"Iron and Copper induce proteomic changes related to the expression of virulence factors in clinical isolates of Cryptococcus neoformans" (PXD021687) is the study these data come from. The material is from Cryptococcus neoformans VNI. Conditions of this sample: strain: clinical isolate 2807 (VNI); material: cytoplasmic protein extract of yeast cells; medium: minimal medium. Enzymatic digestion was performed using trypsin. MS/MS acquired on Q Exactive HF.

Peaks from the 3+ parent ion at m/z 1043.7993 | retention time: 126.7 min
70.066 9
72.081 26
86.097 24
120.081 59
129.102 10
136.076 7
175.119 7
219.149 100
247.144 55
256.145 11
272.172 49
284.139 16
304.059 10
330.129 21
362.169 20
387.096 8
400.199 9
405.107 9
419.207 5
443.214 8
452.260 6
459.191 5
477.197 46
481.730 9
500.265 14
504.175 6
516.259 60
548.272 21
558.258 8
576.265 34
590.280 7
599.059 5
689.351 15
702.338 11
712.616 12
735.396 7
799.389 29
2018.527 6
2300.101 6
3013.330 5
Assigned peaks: 175.119 y1 +R; 272.172 y2 +P; 419.207 y3 +M(+15.99); 516.259 y4 +P; 702.338 y5 +W; 799.389 y6 +P; 400.199 y6^2; 481.730 y7^2 +Y; 247.144 b2 +FV; 362.169 b3 +D; 477.197 b4 +D; 576.265 b5 +V; 689.351 b6 +L; 452.260 y4-CH4SO; 735.396 y6-CH4SO; 459.191 b4-H2O; 558.258 b5-H2O; 219.149 a2; 548.272 a5; 256.145 int(PW-CO); 284.139 int(PW); 330.129 int(VDD); 387.096 int(EC(+57.02)D-H2O); 405.107 int(EC(+57.02)D); 443.214 int(DDVL); 504.175 int(VEC(+57.02)D); 70.066 imm P; 72.081 imm V; 86.097 imm L/I; 120.081 imm F; 136.076 imm Y
Putative peptide: FVDDVLMNGEGMKDIVEC(+57.02)DYPWPM(+15.99)PR (high)
Modified residues: carbamidomethylation on C18 and oxidation on M24
Elemental formula: C137H205N33O43S4
Precursor error: +0.3 ppm
Bonds covered: 12 of 25
Protein's organism: Cryptococcus neoformans
Precursor neutral mass: 3128.376 Da
Order taken from the database: F1-V2, M7-D19